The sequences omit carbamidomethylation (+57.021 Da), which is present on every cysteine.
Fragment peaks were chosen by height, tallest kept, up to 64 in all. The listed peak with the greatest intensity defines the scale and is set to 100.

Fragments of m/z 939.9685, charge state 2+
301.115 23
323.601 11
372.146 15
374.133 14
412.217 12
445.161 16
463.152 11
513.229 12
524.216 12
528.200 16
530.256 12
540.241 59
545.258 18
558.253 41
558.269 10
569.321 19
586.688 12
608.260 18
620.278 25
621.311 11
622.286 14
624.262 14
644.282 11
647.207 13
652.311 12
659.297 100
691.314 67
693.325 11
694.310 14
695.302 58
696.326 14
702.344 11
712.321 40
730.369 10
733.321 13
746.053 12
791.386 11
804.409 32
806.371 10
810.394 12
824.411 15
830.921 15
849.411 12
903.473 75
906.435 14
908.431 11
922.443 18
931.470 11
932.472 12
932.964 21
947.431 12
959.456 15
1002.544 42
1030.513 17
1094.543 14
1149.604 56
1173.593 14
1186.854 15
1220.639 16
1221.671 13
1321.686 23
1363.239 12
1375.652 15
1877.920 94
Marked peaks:
b3+: 301.115
b5+: 445.161
a6+: 530.256
b6-H2O+: 540.241
b6+: 558.253
y5+: 620.278
b7+: 659.297
y6+: 691.314
b8-H2O+: 712.321
y7+: 804.409
y8+: 903.473
precursor-NH3++: 931.470
b10-NH3+: 959.456
y9+: 1002.544
y10+: 1149.604
y11+: 1220.639
y12+: 1321.686
Top hit: NADGSLTAFVVIAMQEGR
Certainty: 99%
PTMs: none
Chemical formula: C80H131N23O27S
Error: -4.3 ppm
Explained intensity: 46%
Bonds covered: 10 of 17
Neutral mass: 1877.922 Da

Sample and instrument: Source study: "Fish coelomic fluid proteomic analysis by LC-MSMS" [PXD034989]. Cleaved with trypsin. Instrument | timsTOF Pro.